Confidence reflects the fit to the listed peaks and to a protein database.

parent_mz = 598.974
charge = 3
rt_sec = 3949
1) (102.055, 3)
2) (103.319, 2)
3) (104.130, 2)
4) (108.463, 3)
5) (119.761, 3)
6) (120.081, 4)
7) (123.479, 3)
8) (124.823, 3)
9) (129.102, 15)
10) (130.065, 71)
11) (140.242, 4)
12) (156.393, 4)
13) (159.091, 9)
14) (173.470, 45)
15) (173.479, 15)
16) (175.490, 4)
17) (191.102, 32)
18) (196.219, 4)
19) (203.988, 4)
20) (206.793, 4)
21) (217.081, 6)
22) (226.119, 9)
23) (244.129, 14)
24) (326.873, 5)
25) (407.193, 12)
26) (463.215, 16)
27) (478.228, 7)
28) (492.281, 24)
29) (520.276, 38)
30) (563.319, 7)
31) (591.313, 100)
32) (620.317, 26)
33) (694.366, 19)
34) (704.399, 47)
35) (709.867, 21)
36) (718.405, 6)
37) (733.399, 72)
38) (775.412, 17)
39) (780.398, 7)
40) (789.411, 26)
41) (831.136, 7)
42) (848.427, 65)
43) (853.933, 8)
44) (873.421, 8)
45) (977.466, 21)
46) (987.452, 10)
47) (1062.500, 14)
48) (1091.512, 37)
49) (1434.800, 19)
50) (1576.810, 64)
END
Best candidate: KDYIALNEDLRSWTA
Conf.: possible
Competing matches: KDYLALNEDLRSWTA (possible)
These differ only by I and L, which have the same mass.
Neutral mass: 1793.900 Da
Explained peaks under the best match:
imm E: 102.055
imm W: 159.091
y2: 191.102
b2-H2O: 226.119
b2: 244.129
b3: 407.193
int(DYIA): 463.215
a4: 492.281
b4: 520.276
a5: 563.319
b5: 591.313
y5: 620.317
b6: 704.399
b12 2+: 709.867
y6: 733.399
y7: 848.427
y8: 977.466
b9: 1062.500
y9: 1091.512

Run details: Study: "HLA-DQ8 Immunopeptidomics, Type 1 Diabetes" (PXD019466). The sample material stems from Homo sapiens. The sample: material: B lymphoblastoid cells (EBV-transformed), HLA-DQ8 immunopurified peptides; extract: anti-HLA-DQ immunoaffinity, acid elution. The peptides under study were measured in the absence of a protease digestion step. The peptides were measured on Orbitrap Fusion.